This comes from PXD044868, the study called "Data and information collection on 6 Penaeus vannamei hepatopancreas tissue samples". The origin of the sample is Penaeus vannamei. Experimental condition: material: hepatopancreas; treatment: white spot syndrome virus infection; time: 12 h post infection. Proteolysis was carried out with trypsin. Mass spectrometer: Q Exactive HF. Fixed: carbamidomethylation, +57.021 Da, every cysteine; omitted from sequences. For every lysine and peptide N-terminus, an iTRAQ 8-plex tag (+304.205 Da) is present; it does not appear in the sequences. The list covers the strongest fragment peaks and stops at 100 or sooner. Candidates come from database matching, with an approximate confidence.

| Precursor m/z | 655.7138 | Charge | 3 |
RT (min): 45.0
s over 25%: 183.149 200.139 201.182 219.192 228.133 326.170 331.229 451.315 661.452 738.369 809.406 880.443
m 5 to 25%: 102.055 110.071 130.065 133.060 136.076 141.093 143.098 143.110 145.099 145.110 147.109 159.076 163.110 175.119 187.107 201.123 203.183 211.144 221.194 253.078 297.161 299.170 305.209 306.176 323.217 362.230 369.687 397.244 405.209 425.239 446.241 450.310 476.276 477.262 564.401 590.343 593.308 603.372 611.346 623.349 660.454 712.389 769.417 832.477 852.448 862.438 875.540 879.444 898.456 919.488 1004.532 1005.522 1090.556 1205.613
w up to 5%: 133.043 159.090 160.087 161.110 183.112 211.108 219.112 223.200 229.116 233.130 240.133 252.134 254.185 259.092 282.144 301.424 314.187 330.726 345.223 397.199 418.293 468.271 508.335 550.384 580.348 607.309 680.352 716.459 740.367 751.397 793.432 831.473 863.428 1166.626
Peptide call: GNFDAAPLDVPLK, confident
Modified residues: only the fixed ones; Formula: C76[13C]14H145N21[15N]2O25; Monoisotopic mass: 1964.1192 Da; Explained intensity: 46%; Backbone bonds with an ion: 11 of 12; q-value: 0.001; Protein match: NADH-ubiquinone oxidoreductase 75 kDa subunit, mitochondrial (C7M84_016367, A0A423SNE0); Position in protein: 558-570; Order not fixed by the main ion series: P7-L8
Peak labels:
  451.315 y(1)
  564.401 y(2)
  661.452 y(3)
  331.229 y(3)++
  875.540 y(5)
  362.230 b(1)
  476.276 b(2)
  623.349 b(3)
  738.369 b(4)
  809.406 b(5)
  880.443 b(6)
  1205.613 b(9)
  793.432 y(12)-H2O++
  862.438 b(6)-H2O
  863.428 b(6)-NH3
  852.448 a(6)
  240.133 internal-AAP
  326.170 internal-PLD
  425.239 internal-PLDV
  305.209 cleaved tag